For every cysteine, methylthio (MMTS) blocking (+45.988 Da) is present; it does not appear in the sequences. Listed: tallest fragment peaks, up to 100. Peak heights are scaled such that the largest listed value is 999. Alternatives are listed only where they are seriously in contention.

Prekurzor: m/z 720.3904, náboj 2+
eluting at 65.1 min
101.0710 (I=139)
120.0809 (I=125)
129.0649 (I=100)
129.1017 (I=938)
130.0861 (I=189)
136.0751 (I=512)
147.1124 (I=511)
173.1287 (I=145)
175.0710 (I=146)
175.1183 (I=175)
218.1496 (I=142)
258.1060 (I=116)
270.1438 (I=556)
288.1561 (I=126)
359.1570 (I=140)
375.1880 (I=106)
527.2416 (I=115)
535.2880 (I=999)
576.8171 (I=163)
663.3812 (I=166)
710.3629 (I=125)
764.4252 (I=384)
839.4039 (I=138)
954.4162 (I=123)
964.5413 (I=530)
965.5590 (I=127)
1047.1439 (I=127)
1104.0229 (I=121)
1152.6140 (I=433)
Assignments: 147.1124 is y1; 218.1496 is y2; 535.2880 is y5; 663.3812 is y6; 764.4252 is y7; 964.5413 is y9; 1152.6140 is y11; 576.8171 is y11++; 175.0710 is b2; 288.1561 is b3; 375.1880 is b4; 129.1017 is y1-H2O; 130.0861 is y1-NH3; 270.1438 is b3-H2O; 101.0710 is GA-CO internal; 129.0649 is GA internal; 136.0751 is imm. Y
Proposed peptide: SSLSTSLTKPYGAK, 0.99
Modified residues: none
Formula: C63H106N16O22
Calculated mass: 1438.7668 Da
Precursor mass error: -0.4 ppm
Bonds covered: 9 of 13
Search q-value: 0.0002
From protein: Calcium-channel protein CCH1 (CCH1, P50077)
Location: 464-477
Precursor neutral mass: 1438.766 Da
Stretches of unproven order: S6-L7, P10-G12

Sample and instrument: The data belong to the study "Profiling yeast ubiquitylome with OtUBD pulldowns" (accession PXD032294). Biological source: Saccharomyces cerevisiae. The peptides result from digestion with trypsin. The instrument used was Q Exactive.